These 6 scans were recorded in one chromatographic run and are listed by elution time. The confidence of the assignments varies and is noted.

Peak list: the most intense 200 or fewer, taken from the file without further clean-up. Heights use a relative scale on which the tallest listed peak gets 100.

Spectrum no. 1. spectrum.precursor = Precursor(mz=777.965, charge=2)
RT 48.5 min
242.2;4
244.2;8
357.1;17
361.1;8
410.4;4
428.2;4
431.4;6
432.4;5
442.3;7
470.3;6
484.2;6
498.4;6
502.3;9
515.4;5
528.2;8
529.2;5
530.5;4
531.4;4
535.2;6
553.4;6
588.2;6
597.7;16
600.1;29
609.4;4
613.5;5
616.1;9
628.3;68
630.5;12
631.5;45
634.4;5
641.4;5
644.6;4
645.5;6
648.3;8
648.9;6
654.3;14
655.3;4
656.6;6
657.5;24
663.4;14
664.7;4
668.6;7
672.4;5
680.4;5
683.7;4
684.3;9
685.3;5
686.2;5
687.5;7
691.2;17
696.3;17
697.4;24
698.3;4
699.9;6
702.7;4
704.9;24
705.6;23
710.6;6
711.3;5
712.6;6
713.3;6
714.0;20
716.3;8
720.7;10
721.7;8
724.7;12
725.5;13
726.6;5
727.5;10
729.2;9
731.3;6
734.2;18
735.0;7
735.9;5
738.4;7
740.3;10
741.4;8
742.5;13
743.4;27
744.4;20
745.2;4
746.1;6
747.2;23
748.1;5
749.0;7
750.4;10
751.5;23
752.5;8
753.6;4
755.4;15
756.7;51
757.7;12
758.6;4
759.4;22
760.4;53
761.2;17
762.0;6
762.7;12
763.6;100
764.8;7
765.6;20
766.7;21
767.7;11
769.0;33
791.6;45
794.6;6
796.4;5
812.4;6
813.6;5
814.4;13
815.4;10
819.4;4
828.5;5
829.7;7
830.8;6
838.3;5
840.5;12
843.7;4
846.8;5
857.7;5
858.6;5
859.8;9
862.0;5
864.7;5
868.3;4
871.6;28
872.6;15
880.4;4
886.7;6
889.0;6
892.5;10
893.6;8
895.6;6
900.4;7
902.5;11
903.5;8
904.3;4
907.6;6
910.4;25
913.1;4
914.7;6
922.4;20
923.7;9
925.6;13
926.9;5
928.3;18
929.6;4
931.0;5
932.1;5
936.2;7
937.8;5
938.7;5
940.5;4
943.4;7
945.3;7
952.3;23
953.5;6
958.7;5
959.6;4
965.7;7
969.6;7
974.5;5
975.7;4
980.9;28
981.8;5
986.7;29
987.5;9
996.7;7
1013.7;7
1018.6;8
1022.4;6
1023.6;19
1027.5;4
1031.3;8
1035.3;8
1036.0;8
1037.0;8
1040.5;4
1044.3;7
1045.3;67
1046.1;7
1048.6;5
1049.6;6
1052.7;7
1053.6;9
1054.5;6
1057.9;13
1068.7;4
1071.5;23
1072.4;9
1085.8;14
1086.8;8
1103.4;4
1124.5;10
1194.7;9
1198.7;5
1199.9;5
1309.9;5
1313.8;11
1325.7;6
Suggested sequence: LQDLVDKLQAK[Carbamidomethyl]VK, 0.70; or none of these, 0.30
Peak identities: 242.2: b(2) | 357.1: b(3) | 431.4: y(3) | 470.3: b(4) | 502.3: y(4) | 600.1: y(10)^2+ | 630.5: y(5) | 657.5: y(11)^2+ | 684.3: b(6) | 743.4: y(6) | 769.0: precursor-18^2+ | 812.4: b(7) | 871.6: y(7) | 872.6: y(7) iso1 | 907.6: b(8)-18 | 925.6: b(8) | 986.7: y(8) | 987.5: y(8) iso1 | 1053.6: b(9) | 1054.5: b(9) iso1 | 1085.8: y(9) | 1086.8: y(9) iso1 | 1124.5: b(10) | 1198.7: y(10) | 1309.9: b(11) | 1313.8: y(11)

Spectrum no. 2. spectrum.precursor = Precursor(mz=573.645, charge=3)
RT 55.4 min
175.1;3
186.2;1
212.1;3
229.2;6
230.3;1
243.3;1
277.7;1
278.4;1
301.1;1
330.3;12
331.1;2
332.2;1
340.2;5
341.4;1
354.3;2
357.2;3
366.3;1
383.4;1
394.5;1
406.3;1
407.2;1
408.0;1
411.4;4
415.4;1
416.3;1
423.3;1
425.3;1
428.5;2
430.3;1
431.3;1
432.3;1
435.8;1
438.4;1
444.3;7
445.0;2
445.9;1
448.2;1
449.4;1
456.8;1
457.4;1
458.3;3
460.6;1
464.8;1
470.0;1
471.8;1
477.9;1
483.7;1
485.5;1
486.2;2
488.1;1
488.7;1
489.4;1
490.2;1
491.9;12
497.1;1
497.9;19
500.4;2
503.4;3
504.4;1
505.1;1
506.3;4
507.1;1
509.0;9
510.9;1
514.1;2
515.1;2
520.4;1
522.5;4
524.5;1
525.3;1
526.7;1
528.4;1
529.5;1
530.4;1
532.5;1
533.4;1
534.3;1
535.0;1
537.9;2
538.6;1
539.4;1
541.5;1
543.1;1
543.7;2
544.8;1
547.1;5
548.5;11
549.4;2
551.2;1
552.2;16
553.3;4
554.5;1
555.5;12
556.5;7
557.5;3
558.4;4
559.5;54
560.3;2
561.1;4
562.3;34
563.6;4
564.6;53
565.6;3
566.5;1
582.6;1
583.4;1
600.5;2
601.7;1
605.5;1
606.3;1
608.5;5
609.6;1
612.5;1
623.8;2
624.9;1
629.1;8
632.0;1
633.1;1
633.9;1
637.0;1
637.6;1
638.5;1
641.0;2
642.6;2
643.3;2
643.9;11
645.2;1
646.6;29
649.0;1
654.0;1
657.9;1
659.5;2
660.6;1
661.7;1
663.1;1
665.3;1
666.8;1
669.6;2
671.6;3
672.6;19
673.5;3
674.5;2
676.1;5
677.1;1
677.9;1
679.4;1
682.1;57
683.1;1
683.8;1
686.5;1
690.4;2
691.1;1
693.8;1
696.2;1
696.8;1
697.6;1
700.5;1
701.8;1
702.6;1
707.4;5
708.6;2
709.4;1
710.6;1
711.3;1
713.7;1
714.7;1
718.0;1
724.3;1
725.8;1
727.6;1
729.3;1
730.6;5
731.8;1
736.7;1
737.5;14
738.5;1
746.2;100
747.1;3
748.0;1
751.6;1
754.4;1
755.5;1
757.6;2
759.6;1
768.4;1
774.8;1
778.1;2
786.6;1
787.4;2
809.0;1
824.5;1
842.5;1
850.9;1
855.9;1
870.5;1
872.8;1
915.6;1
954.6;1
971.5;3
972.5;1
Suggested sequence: GK[Carbamyl]QAFTQQIEELKR, 0.45; or [Carbamyl]-GKQAFTQQIEELKR, 0.45
Peak identities (best match): 175.1: y(1) | 212.1: b(2)-17 | 229.2: b(2) | 340.2: b(3)-17 | 357.2: b(3) | 497.9: y(12)^3+ | 522.5: y(8)^2+ | 558.4: b(5)-17 | 646.6: y(10)^2+ | 682.1: y(11)^2+ | 746.2: y(12)^2+ | 787.4: y(6)

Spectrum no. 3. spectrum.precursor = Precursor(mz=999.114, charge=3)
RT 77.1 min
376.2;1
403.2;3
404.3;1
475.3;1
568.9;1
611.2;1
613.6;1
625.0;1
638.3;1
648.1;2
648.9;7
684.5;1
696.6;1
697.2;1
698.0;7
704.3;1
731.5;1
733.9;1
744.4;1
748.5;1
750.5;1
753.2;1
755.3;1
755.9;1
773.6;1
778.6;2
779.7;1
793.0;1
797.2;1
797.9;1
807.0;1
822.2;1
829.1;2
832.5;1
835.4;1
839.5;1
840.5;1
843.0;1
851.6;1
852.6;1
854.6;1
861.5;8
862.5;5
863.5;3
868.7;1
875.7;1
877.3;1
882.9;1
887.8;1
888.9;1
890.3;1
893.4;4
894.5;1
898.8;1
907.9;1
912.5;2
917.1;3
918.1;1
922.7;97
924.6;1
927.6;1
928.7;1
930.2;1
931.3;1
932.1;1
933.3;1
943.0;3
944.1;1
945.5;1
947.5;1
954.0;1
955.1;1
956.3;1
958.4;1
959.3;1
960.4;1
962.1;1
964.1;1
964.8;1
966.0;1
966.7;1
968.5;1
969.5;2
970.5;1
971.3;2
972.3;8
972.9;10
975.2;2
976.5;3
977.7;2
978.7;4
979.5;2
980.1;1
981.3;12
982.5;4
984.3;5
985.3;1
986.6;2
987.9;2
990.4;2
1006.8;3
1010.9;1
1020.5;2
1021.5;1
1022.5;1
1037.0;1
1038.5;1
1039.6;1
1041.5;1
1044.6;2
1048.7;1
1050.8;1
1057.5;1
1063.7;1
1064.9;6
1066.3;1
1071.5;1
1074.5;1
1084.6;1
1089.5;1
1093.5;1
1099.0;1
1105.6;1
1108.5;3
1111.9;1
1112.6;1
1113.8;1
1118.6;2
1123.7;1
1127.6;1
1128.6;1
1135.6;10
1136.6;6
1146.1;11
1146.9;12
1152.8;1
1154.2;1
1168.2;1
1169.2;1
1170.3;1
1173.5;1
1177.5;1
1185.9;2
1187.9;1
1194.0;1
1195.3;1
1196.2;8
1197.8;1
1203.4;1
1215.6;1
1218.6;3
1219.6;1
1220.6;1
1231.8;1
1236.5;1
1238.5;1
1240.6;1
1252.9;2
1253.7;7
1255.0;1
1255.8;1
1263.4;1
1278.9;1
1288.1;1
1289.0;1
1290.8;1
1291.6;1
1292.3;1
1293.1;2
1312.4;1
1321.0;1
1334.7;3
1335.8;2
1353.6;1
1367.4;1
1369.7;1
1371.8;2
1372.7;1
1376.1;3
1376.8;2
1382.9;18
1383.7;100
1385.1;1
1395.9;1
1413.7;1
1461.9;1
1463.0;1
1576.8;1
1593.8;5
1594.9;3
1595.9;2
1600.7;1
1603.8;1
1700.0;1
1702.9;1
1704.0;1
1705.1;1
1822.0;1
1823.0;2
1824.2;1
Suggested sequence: TQPYDVYDQVEFDVPIGSRGDC[Carbamidomethyl]YDR via the M+1 peak, 0.90
Protein's organism: Mus musculus
Peak identities: 698.0: y(12)^2+ | 829.1: y(14)^2+ | 893.4: y(15)^2+ | 922.7: y(23)^3+ | 943.0: y(16)^2+ | 984.3: b(17)^2+ | 1006.8: y(17)^2+ | 1064.9: y(18)^2+ | 1146.1: y(19)^2+ | 1334.7: y(22)^2+ | 1382.9: y(23)^2+

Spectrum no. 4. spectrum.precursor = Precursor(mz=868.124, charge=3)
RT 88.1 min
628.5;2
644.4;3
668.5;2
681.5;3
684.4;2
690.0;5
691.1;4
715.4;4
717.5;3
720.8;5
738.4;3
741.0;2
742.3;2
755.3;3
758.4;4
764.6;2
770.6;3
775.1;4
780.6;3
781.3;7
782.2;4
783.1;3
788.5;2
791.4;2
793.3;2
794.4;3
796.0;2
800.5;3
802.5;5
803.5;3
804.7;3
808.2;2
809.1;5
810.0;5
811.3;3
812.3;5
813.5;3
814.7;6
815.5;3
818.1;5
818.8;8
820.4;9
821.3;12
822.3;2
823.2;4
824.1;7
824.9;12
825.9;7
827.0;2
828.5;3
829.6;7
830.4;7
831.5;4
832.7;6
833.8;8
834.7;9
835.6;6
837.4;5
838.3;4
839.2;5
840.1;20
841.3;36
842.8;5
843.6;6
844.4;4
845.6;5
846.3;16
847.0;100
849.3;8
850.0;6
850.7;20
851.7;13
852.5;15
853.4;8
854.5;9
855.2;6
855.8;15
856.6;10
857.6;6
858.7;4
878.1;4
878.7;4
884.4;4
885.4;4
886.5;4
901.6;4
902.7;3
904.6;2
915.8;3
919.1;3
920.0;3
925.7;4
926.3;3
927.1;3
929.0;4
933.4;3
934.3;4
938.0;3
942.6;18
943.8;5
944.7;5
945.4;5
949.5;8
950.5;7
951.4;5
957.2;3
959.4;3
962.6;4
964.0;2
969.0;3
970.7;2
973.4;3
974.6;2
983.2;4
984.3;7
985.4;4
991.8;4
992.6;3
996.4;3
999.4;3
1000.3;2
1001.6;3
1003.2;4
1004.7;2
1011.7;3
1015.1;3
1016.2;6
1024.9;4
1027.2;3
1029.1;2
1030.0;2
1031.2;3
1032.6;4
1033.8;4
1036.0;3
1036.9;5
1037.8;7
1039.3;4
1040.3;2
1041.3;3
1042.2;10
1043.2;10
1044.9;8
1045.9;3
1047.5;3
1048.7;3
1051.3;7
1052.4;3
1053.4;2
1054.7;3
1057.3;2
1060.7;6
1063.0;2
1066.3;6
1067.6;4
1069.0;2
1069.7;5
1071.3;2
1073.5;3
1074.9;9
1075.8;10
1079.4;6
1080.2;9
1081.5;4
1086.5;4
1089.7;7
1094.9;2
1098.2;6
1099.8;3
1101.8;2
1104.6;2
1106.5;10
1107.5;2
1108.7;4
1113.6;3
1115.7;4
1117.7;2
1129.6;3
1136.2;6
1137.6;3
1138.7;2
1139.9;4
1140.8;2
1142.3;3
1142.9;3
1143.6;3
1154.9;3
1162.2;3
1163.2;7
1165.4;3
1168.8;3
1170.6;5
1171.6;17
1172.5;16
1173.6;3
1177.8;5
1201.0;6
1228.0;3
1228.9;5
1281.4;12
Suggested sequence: NM[Oxidation]EQTVKDLQLRLDEAEQLALK via the M+1 peak, 0.80; or none of these, 0.20
Peak identities: 820.4: y(14)^2+ | 1042.2: y(18)^2+ | 1106.5: y(19)^2+ | 1171.6: b(20)^2+

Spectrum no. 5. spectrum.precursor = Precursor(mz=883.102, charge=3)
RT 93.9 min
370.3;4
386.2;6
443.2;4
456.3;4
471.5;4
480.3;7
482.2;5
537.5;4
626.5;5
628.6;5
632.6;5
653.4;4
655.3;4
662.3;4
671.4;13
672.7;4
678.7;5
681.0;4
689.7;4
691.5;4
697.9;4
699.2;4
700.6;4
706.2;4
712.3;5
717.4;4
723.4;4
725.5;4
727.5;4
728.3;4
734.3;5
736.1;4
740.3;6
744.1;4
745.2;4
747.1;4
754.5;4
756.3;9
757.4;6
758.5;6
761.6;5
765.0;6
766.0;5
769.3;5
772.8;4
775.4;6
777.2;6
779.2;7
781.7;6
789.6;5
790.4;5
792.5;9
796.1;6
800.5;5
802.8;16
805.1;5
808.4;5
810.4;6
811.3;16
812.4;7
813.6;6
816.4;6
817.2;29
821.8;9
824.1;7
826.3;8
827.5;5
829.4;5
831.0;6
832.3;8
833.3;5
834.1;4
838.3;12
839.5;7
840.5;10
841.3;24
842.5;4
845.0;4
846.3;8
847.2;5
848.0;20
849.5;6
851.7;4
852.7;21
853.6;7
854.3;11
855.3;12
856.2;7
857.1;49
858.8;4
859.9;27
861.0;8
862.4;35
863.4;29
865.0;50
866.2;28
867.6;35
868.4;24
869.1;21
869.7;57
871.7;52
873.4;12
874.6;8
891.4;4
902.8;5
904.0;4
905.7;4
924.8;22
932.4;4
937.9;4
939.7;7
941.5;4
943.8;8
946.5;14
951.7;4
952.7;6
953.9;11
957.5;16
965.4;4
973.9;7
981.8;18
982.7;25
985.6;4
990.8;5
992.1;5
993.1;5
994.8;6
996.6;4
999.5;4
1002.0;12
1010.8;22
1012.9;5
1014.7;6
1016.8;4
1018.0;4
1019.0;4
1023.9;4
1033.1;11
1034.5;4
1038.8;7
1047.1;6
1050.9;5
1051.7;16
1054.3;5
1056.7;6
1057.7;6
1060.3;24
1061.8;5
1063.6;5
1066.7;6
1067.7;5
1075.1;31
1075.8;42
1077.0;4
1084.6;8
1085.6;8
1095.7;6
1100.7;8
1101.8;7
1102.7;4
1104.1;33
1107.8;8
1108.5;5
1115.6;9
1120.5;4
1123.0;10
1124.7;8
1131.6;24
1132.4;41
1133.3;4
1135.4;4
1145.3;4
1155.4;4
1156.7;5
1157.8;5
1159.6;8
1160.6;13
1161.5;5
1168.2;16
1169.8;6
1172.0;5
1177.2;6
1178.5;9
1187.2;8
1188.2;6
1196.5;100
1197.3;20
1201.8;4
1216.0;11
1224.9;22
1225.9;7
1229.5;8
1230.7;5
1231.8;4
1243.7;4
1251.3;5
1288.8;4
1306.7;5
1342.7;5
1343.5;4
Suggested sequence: [Carbamidomethyl]-AKELWDTLYQLETDKFEFGEK, 0.55; or AK[Carbamidomethyl]ELWDTLYQLETDKFEFGEK, 0.15; or none of these, 0.30
Peak identities (best match): 386.2: b(3) | 480.3: y(4) | 756.3: y(6) | 800.5: b(6) | 865.0: y(14)-18^2+ | 924.8: y(15)^2+ | 946.5: b(15)^2+ | 981.8: y(16)^2+ | 999.5: y(8) | 1075.1: y(17)^2+ | 1084.6: b(17)^2+ | 1100.7: y(9) | 1101.8: y(9) iso1 | 1131.6: y(18)^2+ | 1159.6: b(9)-18 | 1160.6: b(9)-17 | 1161.5: b(9)-17 iso1 | 1196.5: y(19)^2+ | 1342.7: y(11) | 1343.5: y(11) iso1

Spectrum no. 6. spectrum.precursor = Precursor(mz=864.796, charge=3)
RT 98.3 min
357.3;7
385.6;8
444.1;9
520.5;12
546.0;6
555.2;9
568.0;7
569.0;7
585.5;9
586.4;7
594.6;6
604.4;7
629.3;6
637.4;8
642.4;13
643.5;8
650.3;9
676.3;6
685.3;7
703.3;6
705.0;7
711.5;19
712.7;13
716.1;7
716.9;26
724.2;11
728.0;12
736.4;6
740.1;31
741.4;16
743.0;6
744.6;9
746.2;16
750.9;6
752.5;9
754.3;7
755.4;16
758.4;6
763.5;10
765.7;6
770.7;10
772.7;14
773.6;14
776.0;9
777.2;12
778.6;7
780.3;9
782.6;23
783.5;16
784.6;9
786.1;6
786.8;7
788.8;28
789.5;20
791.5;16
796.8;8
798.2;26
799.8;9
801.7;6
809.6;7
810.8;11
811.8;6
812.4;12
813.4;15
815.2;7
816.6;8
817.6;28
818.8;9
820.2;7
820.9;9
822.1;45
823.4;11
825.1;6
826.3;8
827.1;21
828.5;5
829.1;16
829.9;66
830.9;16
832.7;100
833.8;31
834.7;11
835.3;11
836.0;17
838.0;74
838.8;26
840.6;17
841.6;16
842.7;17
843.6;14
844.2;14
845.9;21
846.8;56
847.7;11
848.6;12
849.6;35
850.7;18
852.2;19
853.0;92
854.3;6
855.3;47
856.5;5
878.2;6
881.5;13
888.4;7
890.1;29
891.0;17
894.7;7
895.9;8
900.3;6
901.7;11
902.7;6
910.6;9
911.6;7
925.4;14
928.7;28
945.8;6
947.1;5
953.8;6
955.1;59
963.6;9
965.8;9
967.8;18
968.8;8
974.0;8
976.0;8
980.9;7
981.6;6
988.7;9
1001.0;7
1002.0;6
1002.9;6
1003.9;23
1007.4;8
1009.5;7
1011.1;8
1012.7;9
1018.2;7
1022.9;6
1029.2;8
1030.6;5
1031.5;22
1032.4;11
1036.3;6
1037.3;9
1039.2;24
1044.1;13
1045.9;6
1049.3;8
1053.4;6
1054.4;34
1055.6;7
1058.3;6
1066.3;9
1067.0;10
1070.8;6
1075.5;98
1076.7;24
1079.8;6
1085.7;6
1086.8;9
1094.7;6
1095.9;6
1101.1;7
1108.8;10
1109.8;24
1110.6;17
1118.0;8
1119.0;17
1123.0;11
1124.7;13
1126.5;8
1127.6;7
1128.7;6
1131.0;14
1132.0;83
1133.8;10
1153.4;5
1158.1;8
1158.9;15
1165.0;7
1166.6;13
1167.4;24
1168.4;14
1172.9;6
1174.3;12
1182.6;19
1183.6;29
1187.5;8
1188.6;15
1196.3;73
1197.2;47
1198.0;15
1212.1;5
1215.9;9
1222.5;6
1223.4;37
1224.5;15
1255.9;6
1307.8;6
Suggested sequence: NLEQTVKDLQHRLDEAEQLALK via the M+1 peak, 0.70; or NLEQTVKDLQ[Deamidated]HRLDEAEQLALK, 0.05; or N[Deamidated]LEQTVKDLQHRLDEAEQLALK, 0.05; or none of these, 0.20
Peak identities (best match): 585.5: b(10)^2+ | 685.3: b(6) | 776.0: y(13)^2+ | 813.4: b(7) | 832.7: y(14)^2+ | 890.1: y(15)^2+ | 901.7: y(8) or b(15)-18^2+ | 910.6: b(15)^2+ | 1054.4: y(18)^2+ | 1166.6: b(20)^2+ | 1182.6: y(20)^2+ | 1223.4: b(21)^2+

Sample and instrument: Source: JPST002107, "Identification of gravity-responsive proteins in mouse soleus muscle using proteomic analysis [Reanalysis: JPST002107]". Sample origin: Mus musculus. enzyme=trypsin. How were the spectra acquired? On LTQ Orbitrap Elite, using CID. Fragment masses are of low resolution, good to about 0.5 m/z.